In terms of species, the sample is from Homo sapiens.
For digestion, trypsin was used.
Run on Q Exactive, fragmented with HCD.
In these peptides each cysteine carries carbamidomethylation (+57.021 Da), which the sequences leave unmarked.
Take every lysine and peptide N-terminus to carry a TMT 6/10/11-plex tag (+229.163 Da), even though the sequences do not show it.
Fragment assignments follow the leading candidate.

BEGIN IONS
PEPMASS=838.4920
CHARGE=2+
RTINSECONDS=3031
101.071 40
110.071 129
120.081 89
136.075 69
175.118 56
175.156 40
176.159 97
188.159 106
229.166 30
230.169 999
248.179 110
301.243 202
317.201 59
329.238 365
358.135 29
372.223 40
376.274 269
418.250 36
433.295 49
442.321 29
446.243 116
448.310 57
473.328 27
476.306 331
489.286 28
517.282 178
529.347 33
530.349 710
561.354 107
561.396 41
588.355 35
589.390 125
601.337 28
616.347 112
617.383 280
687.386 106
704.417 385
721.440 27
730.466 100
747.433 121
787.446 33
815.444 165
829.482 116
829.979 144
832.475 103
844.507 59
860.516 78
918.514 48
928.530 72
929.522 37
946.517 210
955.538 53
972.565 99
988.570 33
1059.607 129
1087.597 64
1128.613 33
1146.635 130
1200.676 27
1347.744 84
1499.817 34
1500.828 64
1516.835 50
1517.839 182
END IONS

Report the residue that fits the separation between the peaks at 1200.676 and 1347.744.
The interval measures 147.068 and matches phenylalanine (F), residue mass 147.068.

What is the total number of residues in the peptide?
Residue count: 11.

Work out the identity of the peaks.
101.071 → imm(Q)
120.081 → imm(F)
230.169 → whole tag
301.243 → a1
329.238 → b1
358.135 → DQN internal
376.274 → y1
433.295 → y2
448.310 → a2
476.306 → b2
530.349 → y3
561.396 → a3
589.390 → b3
617.383 → y4
704.417 → b4
730.466 → y5
815.444 → b5-NH3
829.482 → precursor-H2O^2+
829.979 → precursor-NH3^2+
832.475 → b5
844.507 → y6
946.517 → b6
955.538 → y7-NH3
972.565 → y7
1059.607 → b7
1087.597 → y8
1128.613 → b8-H2O
1146.635 → b8
1200.676 → y9
1347.744 → y10

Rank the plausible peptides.
* VFIDQNLSPGK | 99%

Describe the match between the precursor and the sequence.
Expected m/z 838.4928; deviation -1.0 ppm.

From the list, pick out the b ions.
b1, b2, b3, b4, b5, b6, b7 and b8.